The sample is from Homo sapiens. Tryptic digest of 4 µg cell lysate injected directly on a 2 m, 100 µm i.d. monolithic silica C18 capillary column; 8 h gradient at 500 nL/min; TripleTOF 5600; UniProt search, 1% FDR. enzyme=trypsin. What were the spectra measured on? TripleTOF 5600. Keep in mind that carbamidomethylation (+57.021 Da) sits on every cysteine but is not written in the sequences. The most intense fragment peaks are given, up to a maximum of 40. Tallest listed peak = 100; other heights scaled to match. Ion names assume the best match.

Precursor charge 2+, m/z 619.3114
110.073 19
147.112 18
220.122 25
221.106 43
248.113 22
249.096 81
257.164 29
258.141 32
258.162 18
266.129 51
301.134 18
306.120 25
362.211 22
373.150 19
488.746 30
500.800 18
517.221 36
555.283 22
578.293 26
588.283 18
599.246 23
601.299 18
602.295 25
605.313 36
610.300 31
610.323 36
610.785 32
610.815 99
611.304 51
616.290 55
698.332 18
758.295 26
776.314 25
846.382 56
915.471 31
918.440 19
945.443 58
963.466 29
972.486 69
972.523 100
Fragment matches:
y1: 147.112
y5: 605.313
y8: 915.471
y9: 972.486
y10++: 555.283
b2: 266.129
b9: 963.466
y2-H2O: 257.164
y2-NH3: 258.141
y5-NH3: 588.283
b2-H2O: 248.113
b2-NH3: 249.096
b3-NH3: 306.120
b5-NH3: 517.221
b6-NH3: 616.290
b7-NH3: 776.314
b8-H2O: 846.382
b9-H2O: 945.443
p-H2O++: 610.300
p-NH3++: 610.785
immonium H: 110.073
Candidate sequences: {"QHGPNVCAVQK": 0.99}
Mods: only the fixed ones
Chemical formula: C51H84N18O16S
Precursor error: +4.0 ppm
Bond coverage: 6 of 10
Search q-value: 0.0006
Protein match: Transforming growth factor-beta-induced protein ig-h3 (TGFBI, Q15582)
Protein positions: 43-53
Organism: Homo sapiens